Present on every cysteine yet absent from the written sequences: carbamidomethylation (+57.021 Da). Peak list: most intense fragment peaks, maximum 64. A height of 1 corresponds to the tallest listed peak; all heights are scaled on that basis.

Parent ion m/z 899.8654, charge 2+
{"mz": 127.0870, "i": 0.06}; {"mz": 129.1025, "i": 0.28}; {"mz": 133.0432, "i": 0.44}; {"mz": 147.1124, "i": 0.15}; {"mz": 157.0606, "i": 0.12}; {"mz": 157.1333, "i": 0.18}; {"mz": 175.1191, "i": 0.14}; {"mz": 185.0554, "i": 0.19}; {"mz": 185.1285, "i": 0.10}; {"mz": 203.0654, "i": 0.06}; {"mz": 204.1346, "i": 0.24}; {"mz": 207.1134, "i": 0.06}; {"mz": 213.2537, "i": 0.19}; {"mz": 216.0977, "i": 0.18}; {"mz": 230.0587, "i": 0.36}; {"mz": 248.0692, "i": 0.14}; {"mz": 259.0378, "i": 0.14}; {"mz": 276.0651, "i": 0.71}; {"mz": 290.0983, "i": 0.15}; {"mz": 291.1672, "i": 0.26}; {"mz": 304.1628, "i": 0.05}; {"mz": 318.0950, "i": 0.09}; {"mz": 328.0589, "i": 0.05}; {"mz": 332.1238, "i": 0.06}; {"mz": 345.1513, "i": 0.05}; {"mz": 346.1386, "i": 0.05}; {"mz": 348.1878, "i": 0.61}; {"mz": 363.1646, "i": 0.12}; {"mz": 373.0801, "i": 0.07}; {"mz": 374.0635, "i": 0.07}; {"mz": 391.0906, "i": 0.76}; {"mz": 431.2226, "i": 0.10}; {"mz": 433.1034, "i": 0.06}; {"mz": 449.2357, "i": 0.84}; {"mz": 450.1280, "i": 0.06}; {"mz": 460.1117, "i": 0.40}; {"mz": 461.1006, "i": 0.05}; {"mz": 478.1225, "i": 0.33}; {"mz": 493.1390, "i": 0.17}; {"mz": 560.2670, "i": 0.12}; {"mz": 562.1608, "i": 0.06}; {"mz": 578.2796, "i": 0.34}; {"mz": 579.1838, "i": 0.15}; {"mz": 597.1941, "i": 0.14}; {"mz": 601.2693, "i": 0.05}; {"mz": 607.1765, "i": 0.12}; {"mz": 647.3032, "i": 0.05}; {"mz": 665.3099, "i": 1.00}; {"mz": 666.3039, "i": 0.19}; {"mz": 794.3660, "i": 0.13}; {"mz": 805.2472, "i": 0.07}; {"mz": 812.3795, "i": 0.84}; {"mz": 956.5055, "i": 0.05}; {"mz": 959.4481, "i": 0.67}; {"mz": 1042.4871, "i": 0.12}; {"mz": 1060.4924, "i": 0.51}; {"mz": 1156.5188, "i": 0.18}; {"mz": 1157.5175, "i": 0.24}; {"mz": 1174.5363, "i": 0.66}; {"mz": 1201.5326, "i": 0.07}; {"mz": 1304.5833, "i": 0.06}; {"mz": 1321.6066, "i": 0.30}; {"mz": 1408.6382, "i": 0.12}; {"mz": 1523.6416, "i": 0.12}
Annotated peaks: 147.1124 -> y1 +K | 204.1346 -> y2 +G | 291.1672 -> y3 +S | 348.1878 -> y4 +G | 449.2357 -> y5 +T | 578.2796 -> y6 +E | 665.3099 -> y7 +S | 812.3795 -> y8 +F | 959.4481 -> y9 +F | 1060.4924 -> y10 +T | 1174.5363 -> y11 +N | 1321.6066 -> y12 +F | 1408.6382 -> y13 +S | 276.0651 -> b2 +CD | 391.0906 -> b3 +D | 478.1225 -> b4 +S | 129.1025 -> y1-18 | 431.2226 -> y5-18 | 560.2670 -> y6-18 | 647.3032 -> y7-18 | 794.3660 -> y8-18 | 1042.4871 -> y10-18 | 1156.5188 -> y11-18 | 1157.5175 -> y11-17 | 1304.5833 -> y12-17 | 373.0801 -> b3-18 | 460.1117 -> b4-18 | 607.1765 -> b5-18 | 133.0432 -> a1 | 248.0692 -> a2 | 450.1280 -> a4 | 185.0554 -> internal DS-18 | 203.0654 -> internal DS | 216.0977 -> internal NT | 318.0950 -> internal DDS | 363.1646 -> internal FNT
What it could be:
* CDDSFNTFFSETGSGK [0.99]
Modified residues: only the fixed ones | Chemical formula: C76H107N19O30S | Precursor error: +0.6 ppm | Matched intensity: 79% | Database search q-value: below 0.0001 | Protein's organism: Dreissena polymorpha | Measured neutral mass: 1797.716 Da | Order not fixed by the main ion series: C1-D2

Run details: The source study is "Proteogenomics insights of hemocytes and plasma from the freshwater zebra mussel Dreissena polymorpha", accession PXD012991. Sampled organism(s): Dreissena polymorpha. Cleavage enzyme: trypsin. Instrument = Q Exactive.